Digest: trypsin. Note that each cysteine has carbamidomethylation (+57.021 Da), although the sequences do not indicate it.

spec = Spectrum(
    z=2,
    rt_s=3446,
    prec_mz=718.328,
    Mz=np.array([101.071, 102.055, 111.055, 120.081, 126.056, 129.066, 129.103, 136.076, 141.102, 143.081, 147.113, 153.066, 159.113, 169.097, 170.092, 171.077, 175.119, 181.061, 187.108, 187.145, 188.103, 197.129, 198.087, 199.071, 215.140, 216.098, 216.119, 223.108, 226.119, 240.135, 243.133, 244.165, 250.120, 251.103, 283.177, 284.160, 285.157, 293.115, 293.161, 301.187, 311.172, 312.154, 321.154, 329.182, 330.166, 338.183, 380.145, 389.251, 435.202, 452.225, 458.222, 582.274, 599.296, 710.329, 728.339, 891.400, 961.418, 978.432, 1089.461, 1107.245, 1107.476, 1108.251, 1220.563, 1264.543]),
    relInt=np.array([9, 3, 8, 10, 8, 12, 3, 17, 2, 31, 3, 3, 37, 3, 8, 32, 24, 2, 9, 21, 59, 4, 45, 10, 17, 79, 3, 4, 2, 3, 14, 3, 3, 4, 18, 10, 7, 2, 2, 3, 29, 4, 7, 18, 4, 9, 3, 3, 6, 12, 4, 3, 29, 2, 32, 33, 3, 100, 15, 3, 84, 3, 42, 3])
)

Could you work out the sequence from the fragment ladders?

With a charge of 2+, the precursor at m/z 718.328 amounts to 1434.641 Da as a neutral molecule.

y series, read from the C-terminus, beginning at water plus a proton (19.018):
y1 175.119: +156.101 = R
y2 338.183: +163.064 = Y
y3 452.225: +114.042 = N
y4 599.296: +147.071 = F
y5 728.339: +129.043 = E
y6 891.400: +163.061 = Y
y7 978.432: +87.032 = S
y8 1107.476: +129.044 = E
y9 1220.563: +113.087 = L/I
From the final y ion to the full peptide (MH+): 215.09 = a gap that may be N + T, or Q + S (this step gives no order)

b ladder (N-terminus first), start = proton (1.007):
b2 216.098: +215.091 = a gap that may be N + T, or Q + S (this step gives no order)
b3 329.182: +113.084 = L/I
b4 458.222: +129.040 = E

Putting the steps together: <gap 215.091>LESYEFNYR. This is not a full sequence. I and L are not distinguished.

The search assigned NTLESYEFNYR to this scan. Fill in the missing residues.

- NT: calculated 215.091, observed 215.091
The peptide's calculated mass is 1434.642 Da.

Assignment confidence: 99%
Marked peaks:
978.432	y7
1107.476	y8
216.098	b2
188.103	a2
198.087	b2-H2O
1220.563	y9
891.400	y6
728.339	y5
311.172	b3-H2O
599.296	y4
175.119	y1
187.145	int TL-CO
329.182	b3
215.140	int TL
136.076	Imm-Y
1089.461	y8-H2O
243.133	int LE
452.225	y3
120.081	Imm-F
199.071	b2-NH3
338.183	y2
321.154	y2-NH3
435.202	y3-NH3
197.129	int TL-H2O
312.154	b3-NH3
330.166	int LES
223.108	int SY-CO
251.103	int SY
458.222	b4
102.055	Imm-E
301.187	a3
380.145	int ESY
710.329	y5-H2O
293.115	int YE